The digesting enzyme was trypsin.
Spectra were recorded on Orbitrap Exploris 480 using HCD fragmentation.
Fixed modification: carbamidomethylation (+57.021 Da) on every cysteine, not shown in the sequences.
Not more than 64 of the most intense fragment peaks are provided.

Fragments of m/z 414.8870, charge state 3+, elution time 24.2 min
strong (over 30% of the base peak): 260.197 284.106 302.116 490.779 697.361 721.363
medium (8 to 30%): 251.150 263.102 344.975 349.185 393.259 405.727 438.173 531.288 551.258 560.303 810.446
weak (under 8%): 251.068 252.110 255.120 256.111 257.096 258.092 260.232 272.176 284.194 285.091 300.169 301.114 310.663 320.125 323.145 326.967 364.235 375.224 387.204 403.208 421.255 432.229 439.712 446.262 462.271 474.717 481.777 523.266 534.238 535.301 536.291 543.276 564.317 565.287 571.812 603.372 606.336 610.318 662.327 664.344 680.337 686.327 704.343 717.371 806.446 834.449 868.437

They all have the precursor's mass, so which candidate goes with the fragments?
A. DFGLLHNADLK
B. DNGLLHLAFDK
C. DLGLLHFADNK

A, DFGLLHNADLK.

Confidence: 99%
Fragment assignments: 260.197 y2 +LK, 375.224 y3 +D, 446.262 y4 +A, 560.303 y5 +N, 697.361 y6 +H, 349.185 y6(2+), 810.446 y7 +L, 405.727 y7(2+), 462.271 y8(2+) +L, 490.779 y9(2+) +G, 564.317 y10(2+) +F, 263.102 b2 +DF, 320.125 b3 +G, 868.437 b8, 543.276 y5-NH3, 680.337 y6-NH3, 481.777 y9-H2O(2+), 302.116 b3-H2O, 251.150 internal LH, 252.110 internal HN, 301.114 internal NAD, 323.145 internal HNA, 364.235 internal LLH, 421.255 internal GLLH, 438.173 internal HNAD